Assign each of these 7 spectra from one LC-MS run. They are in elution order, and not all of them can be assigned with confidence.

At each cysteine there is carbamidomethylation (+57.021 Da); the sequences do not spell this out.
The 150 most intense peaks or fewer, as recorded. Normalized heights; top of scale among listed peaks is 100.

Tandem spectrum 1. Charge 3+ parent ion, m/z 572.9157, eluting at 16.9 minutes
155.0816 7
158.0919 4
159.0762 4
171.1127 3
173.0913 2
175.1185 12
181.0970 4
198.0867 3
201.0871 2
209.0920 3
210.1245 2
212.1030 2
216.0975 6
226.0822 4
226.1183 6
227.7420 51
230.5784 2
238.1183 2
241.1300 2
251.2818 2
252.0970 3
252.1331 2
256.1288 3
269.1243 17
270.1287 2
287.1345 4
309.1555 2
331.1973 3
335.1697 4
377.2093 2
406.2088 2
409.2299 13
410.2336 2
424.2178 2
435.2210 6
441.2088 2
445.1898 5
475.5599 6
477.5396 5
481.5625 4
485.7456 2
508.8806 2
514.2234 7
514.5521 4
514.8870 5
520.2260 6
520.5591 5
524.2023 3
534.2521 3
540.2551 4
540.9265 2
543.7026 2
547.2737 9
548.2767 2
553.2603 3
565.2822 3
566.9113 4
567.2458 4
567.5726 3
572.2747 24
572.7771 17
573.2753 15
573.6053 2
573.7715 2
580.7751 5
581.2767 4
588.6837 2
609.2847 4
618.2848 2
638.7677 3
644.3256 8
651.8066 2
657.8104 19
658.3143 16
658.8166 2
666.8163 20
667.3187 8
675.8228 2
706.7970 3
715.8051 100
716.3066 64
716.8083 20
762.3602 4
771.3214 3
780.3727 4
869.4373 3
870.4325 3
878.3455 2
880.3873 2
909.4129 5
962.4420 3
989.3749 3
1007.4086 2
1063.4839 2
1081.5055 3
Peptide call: ASQPGPTAESQSS(+79.97)PHR, fair; alternatively ASQPGPTAESQS(+79.97)SPHR, speculative
Peak identities (top candidate): 175.1185 y(1), 409.2299 y(3), 878.3455 y(7), 638.7677 y(11)++, 715.8051 y(13)++, 477.5396 y(13)+++, 520.2260 y(14)+++, 159.0762 b(2), 287.1345 b(3), 441.2088 b(5), 158.0919 y(1)-NH3, 565.2822 y(5)-H3PO4, 780.3727 y(7)-H3PO4, 909.4129 y(8)-H3PO4, 989.3749 y(8)-H2O, 1081.5055 y(10)-H3PO4, 618.2848 y(12)-H3PO4++, 666.8163 y(13)-H3PO4++, 706.7970 y(13)-H2O++, 771.3214 y(14)-NH3++, 269.1243 b(3)-H2O, 540.2551 precursor-H3PO4+++, 566.9113 precursor-H2O+++, 155.0816 internal PG, 173.0913 internal TA, 198.0867 internal SQ-H2O, 201.0871 internal AE, 216.0975 internal SQ, 226.1183 internal QP, 238.1183 internal GPT-H2O, 252.1331 internal PGP, 256.1288 internal GPT, 424.2178 internal PGPTA, 553.2603 internal PGPTAE, 270.1287 b(3)-H2O iso1, 410.2336 y(3) iso1, 520.5591 y(14)+++ iso1, 567.2458 precursor-H2O+++ iso1, 667.3187 y(13)-H3PO4++ iso1, 716.3066 y(13)++ iso1, 716.8083 y(13)++ iso2

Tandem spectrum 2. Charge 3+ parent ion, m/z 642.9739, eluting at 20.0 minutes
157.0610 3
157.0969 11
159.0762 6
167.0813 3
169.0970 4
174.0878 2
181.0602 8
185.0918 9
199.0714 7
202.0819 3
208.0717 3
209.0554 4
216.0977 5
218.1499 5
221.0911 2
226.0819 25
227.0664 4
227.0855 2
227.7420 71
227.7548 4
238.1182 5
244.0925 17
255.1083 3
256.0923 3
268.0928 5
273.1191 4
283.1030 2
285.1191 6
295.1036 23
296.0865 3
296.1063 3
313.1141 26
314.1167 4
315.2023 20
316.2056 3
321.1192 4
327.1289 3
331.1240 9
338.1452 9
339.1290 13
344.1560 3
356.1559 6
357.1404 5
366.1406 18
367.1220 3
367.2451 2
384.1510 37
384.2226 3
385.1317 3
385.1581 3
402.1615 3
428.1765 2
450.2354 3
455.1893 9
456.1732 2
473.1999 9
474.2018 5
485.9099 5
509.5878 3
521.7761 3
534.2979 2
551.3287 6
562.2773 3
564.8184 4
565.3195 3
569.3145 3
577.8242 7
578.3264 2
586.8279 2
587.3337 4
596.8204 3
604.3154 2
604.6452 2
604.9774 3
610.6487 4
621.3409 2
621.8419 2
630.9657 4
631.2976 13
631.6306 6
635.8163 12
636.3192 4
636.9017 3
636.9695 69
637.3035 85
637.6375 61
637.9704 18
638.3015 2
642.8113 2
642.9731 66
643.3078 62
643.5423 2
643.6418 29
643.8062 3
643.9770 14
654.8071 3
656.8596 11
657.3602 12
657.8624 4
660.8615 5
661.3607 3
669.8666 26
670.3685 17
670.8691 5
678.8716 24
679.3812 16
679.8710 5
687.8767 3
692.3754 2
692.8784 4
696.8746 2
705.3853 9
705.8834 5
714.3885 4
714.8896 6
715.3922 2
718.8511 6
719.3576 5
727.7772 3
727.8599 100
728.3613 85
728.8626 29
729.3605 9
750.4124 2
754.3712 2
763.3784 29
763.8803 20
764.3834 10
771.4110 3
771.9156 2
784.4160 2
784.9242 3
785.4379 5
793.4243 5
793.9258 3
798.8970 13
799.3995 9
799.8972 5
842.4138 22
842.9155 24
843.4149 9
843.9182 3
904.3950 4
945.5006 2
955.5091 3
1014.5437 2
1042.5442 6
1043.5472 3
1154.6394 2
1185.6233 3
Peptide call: ENSAAPSPIRPHSTS(+79.97)PAK, fair; alternatively ENSAAPSPIRPHS(+79.97)TSPAK, speculative; alternatively ENSAAPSPIRPHST(+79.97)SPAK, speculative
Peak identities (top candidate): 218.1499 y(2), 315.2023 y(3), 904.3950 y(8), 635.8163 y(11)++, 727.8599 y(13)++, 763.3784 y(14)++, 798.8970 y(15)++, 842.4138 y(16)++, 244.0925 b(2), 331.1240 b(3), 402.1615 b(4), 473.1999 b(5), 384.2226 y(4)-H3PO4, 327.1289 y(6)-NH3++, 586.8279 y(11)-H3PO4++, 678.8716 y(13)-H3PO4++, 718.8511 y(13)-H2O++, 714.3885 y(14)-H3PO4++, 754.3712 y(14)-H2O++, 793.4243 y(16)-H3PO4++, 226.0819 b(2)-H2O, 227.0664 b(2)-NH3, 313.1141 b(3)-H2O, 384.1510 b(4)-H2O, 385.1317 b(4)-NH3, 455.1893 b(5)-H2O, 456.1732 b(5)-NH3, 216.0977 a(2), 636.9695 precursor-H2O+++, 642.9731 precursor+++, 157.0969 internal PS-CO, 159.0762 internal SA, 167.0813 internal PS-H2O, 169.0970 internal AP, 174.0878 internal NS-CO, 185.0918 internal PS, 202.0819 internal NS, 255.1083 internal NSA-H2O, 273.1191 internal NSA, 344.1560 internal NSAA, 367.2451 internal PIR, 551.3287 internal PSPIR, 227.0855 b(2)-H2O iso1, 314.1167 b(3)-H2O iso1, 316.2056 y(3) iso1, 385.1581 b(4)-H2O iso1, 474.2018 b(5) iso1, 636.3192 y(11)++ iso1, 637.3035 precursor-H2O+++ iso1, 637.6375 precursor-H2O+++ iso2, 637.9704 precursor-H2O+++ iso3, 643.3078 precursor+++ iso1, 643.6418 precursor+++ iso2, 643.9770 precursor+++ iso3, 714.8896 y(14)-H3PO4++ iso1, 715.3922 y(14)-H3PO4++ iso2, 719.3576 y(13)-H2O++ iso1, 728.3613 y(13)++ iso1, 728.8626 y(13)++ iso2, 729.3605 y(13)++ iso3, 763.8803 y(14)++ iso1, 764.3834 y(14)++ iso2, 793.9258 y(16)-H3PO4++ iso1, 799.3995 y(15)++ iso1, 799.8972 y(15)++ iso2, 842.9155 y(16)++ iso1, 843.4149 y(16)++ iso2, 843.9182 y(16)++ iso3

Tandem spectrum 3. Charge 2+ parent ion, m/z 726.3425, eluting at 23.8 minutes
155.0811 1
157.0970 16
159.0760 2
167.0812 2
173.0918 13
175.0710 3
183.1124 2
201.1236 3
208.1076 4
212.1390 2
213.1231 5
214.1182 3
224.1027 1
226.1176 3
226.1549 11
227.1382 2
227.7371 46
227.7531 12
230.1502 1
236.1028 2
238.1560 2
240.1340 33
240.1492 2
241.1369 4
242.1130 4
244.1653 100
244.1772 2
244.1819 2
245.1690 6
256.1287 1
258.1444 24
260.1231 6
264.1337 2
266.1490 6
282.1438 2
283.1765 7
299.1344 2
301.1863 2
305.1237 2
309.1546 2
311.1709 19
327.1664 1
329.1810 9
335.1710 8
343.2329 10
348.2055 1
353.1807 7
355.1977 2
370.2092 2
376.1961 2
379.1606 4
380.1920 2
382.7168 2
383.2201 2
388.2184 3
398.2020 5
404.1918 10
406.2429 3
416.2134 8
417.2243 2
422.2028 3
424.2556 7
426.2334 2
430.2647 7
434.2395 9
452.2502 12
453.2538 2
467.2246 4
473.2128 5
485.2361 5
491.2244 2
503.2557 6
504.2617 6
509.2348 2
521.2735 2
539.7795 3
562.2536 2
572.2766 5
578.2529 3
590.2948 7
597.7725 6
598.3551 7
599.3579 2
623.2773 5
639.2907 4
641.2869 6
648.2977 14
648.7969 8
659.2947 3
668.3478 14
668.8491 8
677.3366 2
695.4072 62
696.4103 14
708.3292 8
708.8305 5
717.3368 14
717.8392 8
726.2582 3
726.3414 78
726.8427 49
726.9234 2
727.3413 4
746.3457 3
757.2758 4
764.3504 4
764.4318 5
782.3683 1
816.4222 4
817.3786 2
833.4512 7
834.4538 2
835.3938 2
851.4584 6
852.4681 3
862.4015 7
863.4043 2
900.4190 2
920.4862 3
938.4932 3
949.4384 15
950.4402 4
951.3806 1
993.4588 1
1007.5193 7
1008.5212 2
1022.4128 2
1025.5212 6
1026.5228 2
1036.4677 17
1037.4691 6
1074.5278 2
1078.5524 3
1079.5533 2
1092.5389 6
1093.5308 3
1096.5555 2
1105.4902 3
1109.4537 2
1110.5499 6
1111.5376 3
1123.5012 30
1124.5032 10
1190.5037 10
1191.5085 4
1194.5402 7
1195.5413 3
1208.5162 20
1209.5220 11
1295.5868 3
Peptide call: GVTASSSS(+79.97)PPASVPK, firm
Backbone bonds with an ion: 12 of 14
Peak identities: 244.1653 y(2), 343.2329 y(3), 430.2647 y(4), 598.3551 y(6), 695.4072 y(7), 348.2055 y(7)++, 862.4015 y(8), 949.4384 y(9), 1036.4677 y(10), 1123.5012 y(11), 562.2536 y(11)++, 1194.5402 y(12), 597.7725 y(12)++, 1295.5868 y(13), 648.2977 y(13)++, 157.0970 b(2), 258.1444 b(3), 329.1810 b(4), 416.2134 b(5), 757.2758 b(8), 951.3806 b(10), 1022.4128 b(11), 1109.4537 b(12), 1208.5162 b(13), 226.1549 y(2)-H2O, 227.1382 y(2)-NH3, 764.4318 y(8)-H3PO4, 382.7168 y(8)-H3PO4++, 851.4584 y(9)-H3PO4, 426.2334 y(9)-H3PO4++, 938.4932 y(10)-H3PO4, 1025.5212 y(11)-H3PO4, 1105.4902 y(11)-H2O, 1096.5555 y(12)-H3PO4, 639.2907 y(13)-H2O++, 240.1340 b(3)-H2O, 311.1709 b(4)-H2O, 398.2020 b(5)-H2O, 485.2361 b(6)-H2O, 659.2947 b(8)-H3PO4, 1110.5499 b(13)-H3PO4, 1190.5037 b(13)-H2O, 230.1502 a(3), 301.1863 a(4), 388.2184 a(5), 717.3368 precursor-H2O++, 726.3414 precursor++, 155.0811 internal TA-H2O, 159.0760 internal AS, 173.0918 internal TA, 175.0710 internal SS, 183.1124 internal VT-H2O, 201.1236 internal VT, 242.1130 internal TAS-H2O, 256.1287 internal PAS, 260.1231 internal TAS, 266.1490 internal PPA, 353.1807 internal PPAS, 355.1977 internal PASV, 452.2502 internal PPASV, 241.1369 b(3)-H2O iso1, 245.1690 y(2) iso1, 383.2201 y(8)-H3PO4++ iso1, 453.2538 internal PPASV iso1, 599.3579 y(6) iso1, 648.7969 y(13)++ iso1, 696.4103 y(7) iso1, 717.8392 precursor-H2O++ iso1, 726.8427 precursor++ iso1, 727.3413 precursor++ iso2, 852.4681 y(9)-H3PO4 iso1, 863.4043 y(8) iso1, 950.4402 y(9) iso1, 1026.5228 y(11)-H3PO4 iso1, 1037.4691 y(10) iso1, 1124.5032 y(11) iso1, 1191.5085 b(13)-H2O iso1, 1195.5413 y(12) iso1, 1209.5220 b(13) iso1

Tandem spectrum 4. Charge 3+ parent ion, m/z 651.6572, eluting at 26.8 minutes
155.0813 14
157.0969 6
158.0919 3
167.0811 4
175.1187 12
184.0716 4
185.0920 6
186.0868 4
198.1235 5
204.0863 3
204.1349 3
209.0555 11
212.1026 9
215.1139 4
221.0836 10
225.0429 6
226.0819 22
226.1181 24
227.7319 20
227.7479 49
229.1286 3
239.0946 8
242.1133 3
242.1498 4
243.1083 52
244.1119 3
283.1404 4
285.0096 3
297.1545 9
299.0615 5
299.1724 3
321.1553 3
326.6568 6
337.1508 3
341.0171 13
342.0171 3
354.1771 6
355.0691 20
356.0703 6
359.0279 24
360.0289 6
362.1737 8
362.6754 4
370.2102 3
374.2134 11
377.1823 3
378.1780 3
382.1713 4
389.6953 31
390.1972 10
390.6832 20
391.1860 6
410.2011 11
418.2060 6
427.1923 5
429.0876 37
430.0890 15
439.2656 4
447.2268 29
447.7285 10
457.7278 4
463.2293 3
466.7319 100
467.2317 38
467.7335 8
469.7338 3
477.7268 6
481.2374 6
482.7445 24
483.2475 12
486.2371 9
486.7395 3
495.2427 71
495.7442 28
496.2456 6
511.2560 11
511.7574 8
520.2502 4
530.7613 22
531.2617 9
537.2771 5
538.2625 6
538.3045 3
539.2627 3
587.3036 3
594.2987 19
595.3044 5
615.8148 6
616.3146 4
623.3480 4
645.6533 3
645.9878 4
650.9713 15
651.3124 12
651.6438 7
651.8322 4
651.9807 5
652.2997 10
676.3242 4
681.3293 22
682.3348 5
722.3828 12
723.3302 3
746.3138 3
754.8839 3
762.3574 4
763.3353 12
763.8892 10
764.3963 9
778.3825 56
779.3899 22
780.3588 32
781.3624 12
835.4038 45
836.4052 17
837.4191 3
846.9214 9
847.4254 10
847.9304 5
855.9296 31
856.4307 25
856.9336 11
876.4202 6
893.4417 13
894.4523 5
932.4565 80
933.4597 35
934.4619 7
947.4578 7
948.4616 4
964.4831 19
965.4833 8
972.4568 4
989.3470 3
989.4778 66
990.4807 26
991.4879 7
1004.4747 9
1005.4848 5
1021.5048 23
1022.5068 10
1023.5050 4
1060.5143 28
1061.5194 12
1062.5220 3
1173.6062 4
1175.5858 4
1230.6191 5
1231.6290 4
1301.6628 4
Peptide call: NQPSPQAGLAGPGPSGYGAAR, firm
Backbone bonds with an ion: 15 of 20
Peak identities: 175.1187 y(1), 374.2134 y(4), 537.2771 y(5), 594.2987 y(6), 681.3293 y(7), 778.3825 y(8), 389.6953 y(8)++, 835.4038 y(9), 418.2060 y(9)++, 932.4565 y(10), 466.7319 y(10)++, 989.4778 y(11), 495.2427 y(11)++, 1060.5143 y(12), 530.7613 y(12)++, 1173.6062 y(13), 587.3036 y(13)++, 1230.6191 y(14), 615.8148 y(14)++, 1301.6628 y(15), 763.8892 y(17)++, 855.9296 y(19)++, 243.1083 b(2), 427.1923 b(4), 780.3588 b(8), 893.4417 b(9), 964.4831 b(10), 1021.5048 b(11), 1175.5858 b(13), 158.0919 y(1)-NH3, 229.1286 y(2)-NH3, 520.2502 y(5)-NH3, 457.7278 y(10)-H2O++, 972.4568 y(11)-NH3, 486.2371 y(11)-H2O++, 754.8839 y(17)-H2O++, 846.9214 y(19)-H2O++, 226.0819 b(2)-NH3, 762.3574 b(8)-H2O, 763.3353 b(8)-NH3, 876.4202 b(9)-NH3, 947.4578 b(10)-NH3, 1004.4747 b(11)-NH3, 215.1139 a(2), 645.6533 precursor-H2O+++, 155.0813 internal GP, 157.0969 internal PS-CO, 167.0811 internal PS-H2O, 185.0920 internal PS, 198.1235 internal QP-CO, 212.1026 internal GPG, 226.1181 internal QP, 242.1133 internal GPS, 242.1498 internal AGL, 283.1404 internal AGPG, 297.1545 internal PQA, 299.1724 internal GLAG, 354.1771 internal PQAG, 370.2102 internal QAGL, 410.2011 internal QPSP, 481.2374 internal PSPQA, 538.2625 internal PSPQAG, 244.1119 b(2) iso1, 390.1972 y(8)++ iso1, 467.2317 y(10)++ iso1, 467.7335 y(10)++ iso2, 486.7395 y(11)-H2O++ iso1, 495.7442 y(11)++ iso1, 496.2456 y(11)++ iso2, 531.2617 y(12)++ iso1, 539.2627 internal PSPQAG iso1, 595.3044 y(6) iso1, 616.3146 y(14)++ iso1, 645.9878 precursor-H2O+++ iso1, 682.3348 y(7) iso1, 764.3963 y(17)++ iso1, 779.3899 y(8) iso1, 781.3624 b(8) iso1, 836.4052 y(9) iso1, 847.4254 y(19)-H2O++ iso1, 847.9304 y(19)-H2O++ iso2, 856.4307 y(19)++ iso1, 856.9336 y(19)++ iso2, 894.4523 b(9) iso1, 933.4597 y(10) iso1, 934.4619 y(10) iso2, 948.4616 b(10)-NH3 iso1, 965.4833 b(10) iso1, 990.4807 y(11) iso1, 991.4879 y(11) iso2, 1005.4848 b(11)-NH3 iso1, 1022.5068 b(11) iso1, 1023.5050 b(11) iso2, 1061.5194 y(12) iso1, 1062.5220 y(12) iso2, 1231.6290 y(14) iso1

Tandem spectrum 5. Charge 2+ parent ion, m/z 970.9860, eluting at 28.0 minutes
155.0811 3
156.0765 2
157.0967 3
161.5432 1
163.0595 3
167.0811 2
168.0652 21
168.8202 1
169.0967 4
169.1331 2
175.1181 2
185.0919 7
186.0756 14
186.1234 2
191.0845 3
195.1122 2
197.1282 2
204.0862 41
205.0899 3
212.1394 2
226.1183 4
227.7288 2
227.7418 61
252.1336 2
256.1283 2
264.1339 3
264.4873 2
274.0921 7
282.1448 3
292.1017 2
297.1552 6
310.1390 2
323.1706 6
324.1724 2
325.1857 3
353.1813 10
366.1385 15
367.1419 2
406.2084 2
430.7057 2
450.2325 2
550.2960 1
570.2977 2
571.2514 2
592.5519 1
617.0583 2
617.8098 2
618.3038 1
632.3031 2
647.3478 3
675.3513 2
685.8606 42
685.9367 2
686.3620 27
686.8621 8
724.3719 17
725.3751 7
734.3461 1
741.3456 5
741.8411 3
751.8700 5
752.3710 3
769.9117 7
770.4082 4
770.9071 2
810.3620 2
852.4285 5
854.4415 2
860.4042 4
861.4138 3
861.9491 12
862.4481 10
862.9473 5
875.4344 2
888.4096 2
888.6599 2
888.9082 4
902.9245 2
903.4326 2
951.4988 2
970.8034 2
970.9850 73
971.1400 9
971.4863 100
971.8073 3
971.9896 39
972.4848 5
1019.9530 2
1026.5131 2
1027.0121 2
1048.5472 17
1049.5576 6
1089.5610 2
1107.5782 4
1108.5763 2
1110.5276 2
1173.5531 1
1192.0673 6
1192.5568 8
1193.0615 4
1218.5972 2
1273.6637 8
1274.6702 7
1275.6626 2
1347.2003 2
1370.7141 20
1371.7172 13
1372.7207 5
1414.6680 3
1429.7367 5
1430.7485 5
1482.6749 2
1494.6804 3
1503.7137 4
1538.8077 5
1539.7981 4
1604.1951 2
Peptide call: SMPSPAPPQPVQPGPPGGSR, firm
Backbone bonds with an ion: 10 of 19
Peak identities: 175.1181 y(1), 570.2977 y(6), 724.3719 y(8), 852.4285 y(9), 951.4988 y(10), 1048.5472 y(11), 1273.6637 y(13), 1370.7141 y(14), 685.8606 y(14)++, 1538.8077 y(16), 769.9117 y(16)++, 861.9491 y(18)++, 571.2514 b(6), 191.0845 a(2), 970.9850 precursor++, 252.1336 internal PGP, 256.1283 internal SPA, 264.1339 internal PSP-H2O, 282.1448 internal PSP, 323.1706 internal PPQ, 325.1857 internal QPV, 353.1813 internal PSPA, 406.2084 internal PGPPG, 450.2325 internal PSPAP, 550.2960 internal PQPVQ, 647.3478 internal PPQPVQ, 324.1724 internal PPQ iso1, 686.3620 y(14)++ iso1, 686.8621 y(14)++ iso2, 725.3751 y(8) iso1, 770.4082 y(16)++ iso1, 770.9071 y(16)++ iso2, 862.4481 y(18)++ iso1, 862.9473 y(18)++ iso2, 971.4863 precursor++ iso1, 971.9896 precursor++ iso2, 972.4848 precursor++ iso3, 1049.5576 y(11) iso1, 1274.6702 y(13) iso1, 1275.6626 y(13) iso2, 1371.7172 y(14) iso1, 1372.7207 y(14) iso2, 1539.7981 y(16) iso1

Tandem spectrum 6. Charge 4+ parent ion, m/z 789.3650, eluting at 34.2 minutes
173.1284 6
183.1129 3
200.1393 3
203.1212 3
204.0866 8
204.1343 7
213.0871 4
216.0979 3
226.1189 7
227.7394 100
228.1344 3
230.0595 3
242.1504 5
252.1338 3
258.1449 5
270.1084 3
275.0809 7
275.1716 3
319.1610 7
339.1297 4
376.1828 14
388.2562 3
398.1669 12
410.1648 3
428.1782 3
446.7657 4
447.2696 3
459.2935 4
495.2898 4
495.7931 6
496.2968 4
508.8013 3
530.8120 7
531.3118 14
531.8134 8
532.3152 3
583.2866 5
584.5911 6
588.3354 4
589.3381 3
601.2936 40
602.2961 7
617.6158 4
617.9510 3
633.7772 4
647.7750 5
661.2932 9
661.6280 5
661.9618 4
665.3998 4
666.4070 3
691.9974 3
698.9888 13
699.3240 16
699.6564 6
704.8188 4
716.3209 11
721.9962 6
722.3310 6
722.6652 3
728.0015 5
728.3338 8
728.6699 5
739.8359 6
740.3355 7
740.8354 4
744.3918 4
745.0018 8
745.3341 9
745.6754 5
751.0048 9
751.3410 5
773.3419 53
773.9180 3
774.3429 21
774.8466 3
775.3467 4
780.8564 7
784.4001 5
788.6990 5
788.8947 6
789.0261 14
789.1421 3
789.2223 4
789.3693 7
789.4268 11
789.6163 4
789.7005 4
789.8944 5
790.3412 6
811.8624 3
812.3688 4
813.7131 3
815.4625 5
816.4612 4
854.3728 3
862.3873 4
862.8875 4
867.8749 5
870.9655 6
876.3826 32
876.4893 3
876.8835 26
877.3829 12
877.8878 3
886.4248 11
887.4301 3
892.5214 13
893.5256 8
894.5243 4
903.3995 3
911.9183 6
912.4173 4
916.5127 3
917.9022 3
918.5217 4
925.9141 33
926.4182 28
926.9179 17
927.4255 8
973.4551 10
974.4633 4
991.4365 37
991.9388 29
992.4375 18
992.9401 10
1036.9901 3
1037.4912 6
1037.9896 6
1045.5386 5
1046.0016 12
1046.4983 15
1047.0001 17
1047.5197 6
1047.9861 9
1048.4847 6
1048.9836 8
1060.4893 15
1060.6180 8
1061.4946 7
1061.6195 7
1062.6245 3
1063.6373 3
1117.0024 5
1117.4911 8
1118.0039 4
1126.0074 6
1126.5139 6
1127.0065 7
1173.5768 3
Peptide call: CNLGNLHTSHCLASGEVMISSLGDPQGN(+0.98)GK, firm
Backbone bonds with an ion: 16 of 29
Peak identities: 204.1343 y(2), 319.1610 y(3), 376.1828 y(4), 601.2936 y(6), 716.3209 y(7), 773.3419 y(8), 886.4248 y(9), 973.4551 y(10), 1060.4893 y(11), 1173.5768 y(12), 275.0809 b(2), 647.7750 b(11)++, 739.8359 b(13)++, 811.8624 b(15)++, 876.3826 b(16)++, 584.5911 b(16)+++, 925.9141 b(17)++, 617.6158 b(17)+++, 991.4365 b(18)++, 661.2932 b(18)+++, 1047.9861 b(19)++, 698.9888 b(19)+++, 728.0015 b(20)+++, 813.7131 b(23)+++, 1117.4911 b(10)-NH3, 867.8749 b(16)-NH3++, 1126.0074 b(21)-H2O++, 789.3693 precursor++++, 200.1393 internal NL-CO, 213.0871 internal DP, 216.0979 internal ASG, 226.1189 internal PQ, 228.1344 internal NL, 258.1449 internal SLG, 270.1084 internal GDP, 398.1669 internal GDPQ, 602.2961 y(6) iso1, 617.9510 b(17)+++ iso1, 661.6280 b(18)+++ iso1, 661.9618 b(18)+++ iso2, 699.3240 b(19)+++ iso1, 699.6564 b(19)+++ iso2, 728.3338 b(20)+++ iso1, 728.6699 b(20)+++ iso2, 740.3355 b(13)++ iso1, 740.8354 b(13)++ iso2, 774.3429 y(8) iso1, 775.3467 y(8) iso2, 789.6163 precursor++++ iso1, 812.3688 b(15)++ iso1, 876.8835 b(16)++ iso1, 877.3829 b(16)++ iso2, 877.8878 b(16)++ iso3, 887.4301 y(9) iso1, 926.4182 b(17)++ iso1, 926.9179 b(17)++ iso2, 927.4255 b(17)++ iso3, 974.4633 y(10) iso1, 991.9388 b(18)++ iso1, 992.4375 b(18)++ iso2, 992.9401 b(18)++ iso3, 1048.4847 b(19)++ iso1, 1048.9836 b(19)++ iso2, 1061.4946 y(11) iso1, 1126.5139 b(21)-H2O++ iso1, 1127.0065 b(21)-H2O++ iso2

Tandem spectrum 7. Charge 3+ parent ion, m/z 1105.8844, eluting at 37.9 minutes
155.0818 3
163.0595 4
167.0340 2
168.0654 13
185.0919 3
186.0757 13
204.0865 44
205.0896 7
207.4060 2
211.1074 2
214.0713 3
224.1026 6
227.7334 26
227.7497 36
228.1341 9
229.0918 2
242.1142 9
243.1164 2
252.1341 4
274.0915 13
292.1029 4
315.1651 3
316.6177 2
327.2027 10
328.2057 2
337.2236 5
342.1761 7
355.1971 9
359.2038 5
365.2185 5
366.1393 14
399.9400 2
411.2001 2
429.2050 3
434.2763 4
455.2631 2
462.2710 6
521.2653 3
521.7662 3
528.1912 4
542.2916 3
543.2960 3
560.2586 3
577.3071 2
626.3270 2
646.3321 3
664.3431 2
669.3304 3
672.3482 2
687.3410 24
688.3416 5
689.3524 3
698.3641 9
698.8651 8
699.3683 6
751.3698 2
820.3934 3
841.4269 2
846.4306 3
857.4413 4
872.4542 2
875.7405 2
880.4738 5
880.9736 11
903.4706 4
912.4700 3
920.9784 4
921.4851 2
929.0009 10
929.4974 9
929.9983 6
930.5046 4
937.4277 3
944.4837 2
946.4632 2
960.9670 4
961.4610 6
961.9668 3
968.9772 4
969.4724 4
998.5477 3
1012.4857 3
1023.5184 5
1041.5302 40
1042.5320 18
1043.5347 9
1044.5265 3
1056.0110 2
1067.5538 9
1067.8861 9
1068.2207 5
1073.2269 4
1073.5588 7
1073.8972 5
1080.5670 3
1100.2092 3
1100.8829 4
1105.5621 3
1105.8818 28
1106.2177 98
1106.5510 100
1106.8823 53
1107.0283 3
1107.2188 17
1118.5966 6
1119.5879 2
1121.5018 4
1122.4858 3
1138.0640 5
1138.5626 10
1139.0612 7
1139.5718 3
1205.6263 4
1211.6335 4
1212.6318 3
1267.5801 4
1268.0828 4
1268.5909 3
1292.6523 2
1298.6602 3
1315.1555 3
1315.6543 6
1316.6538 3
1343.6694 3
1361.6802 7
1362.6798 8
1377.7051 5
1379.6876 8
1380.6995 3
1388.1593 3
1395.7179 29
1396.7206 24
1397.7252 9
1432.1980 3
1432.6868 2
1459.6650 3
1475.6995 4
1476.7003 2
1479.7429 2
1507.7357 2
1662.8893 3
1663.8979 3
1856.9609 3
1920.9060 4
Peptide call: LNNLSPASHLASSS(+79.97)PPPGLPSGLPSGLPSGSPSR, good
Backbone bonds with an ion: 19 of 33
Peak identities: 359.2038 y(3), 252.1341 y(5)++, 687.3410 y(7), 857.4413 y(9), 944.4837 y(10), 1041.5302 y(11), 521.2653 y(11)++, 1211.6335 y(13), 1298.6602 y(14), 1395.7179 y(15), 698.3641 y(15)++, 1662.8893 y(18), 880.4738 y(19)++, 1856.9609 y(20), 929.0009 y(20)++, 1012.4857 y(21)++, 1056.0110 y(22)++, 228.1341 b(2), 342.1761 b(3), 455.2631 b(4), 542.2916 b(5), 1118.5966 b(11), 1205.6263 b(12), 1292.6523 b(13), 1459.6650 b(14), 1920.9060 b(19), 960.9670 b(19)++, 1138.0640 b(23)++, 1315.1555 b(27)++, 429.2050 y(4)-NH3, 669.3304 y(7)-H2O, 1023.5184 y(11)-H2O, 1377.7051 y(15)-H2O, 211.1074 b(2)-NH3, 1361.6802 b(14)-H3PO4, 1073.2269 precursor-H3PO4+++, 1100.2092 precursor-NH3+++, 1105.8818 precursor+++, 224.1026 internal PSG-H2O, 242.1142 internal PSG, 315.1651 internal NLS, 355.1971 internal GLPS, 365.2185 internal PPGL, 462.2710 internal PPPGL, 577.3071 internal PASHLA, 243.1164 internal PSG iso1, 521.7662 y(11)++ iso1, 543.2960 b(5) iso1, 688.3416 y(7) iso1, 698.8651 y(15)++ iso1, 699.3683 y(15)++ iso2, 929.4974 y(20)++ iso1, 929.9983 y(20)++ iso2, 930.5046 y(20)++ iso3, 961.4610 b(19)++ iso1, 961.9668 b(19)++ iso2, 1042.5320 y(11) iso1, 1043.5347 y(11) iso2, 1073.5588 precursor-H3PO4+++ iso1, 1073.8972 precursor-H3PO4+++ iso2, 1106.2177 precursor+++ iso1, 1106.5510 precursor+++ iso2, 1106.8823 precursor+++ iso3, 1138.5626 b(23)++ iso1, 1139.0612 b(23)++ iso2, 1139.5718 b(23)++ iso3, 1212.6318 y(13) iso1, 1315.6543 b(27)++ iso1, 1362.6798 b(14)-H3PO4 iso1, 1396.7206 y(15) iso1, 1397.7252 y(15) iso2, 1663.8979 y(18) iso1

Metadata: enzyme=trypsin. Fragmented by HCD.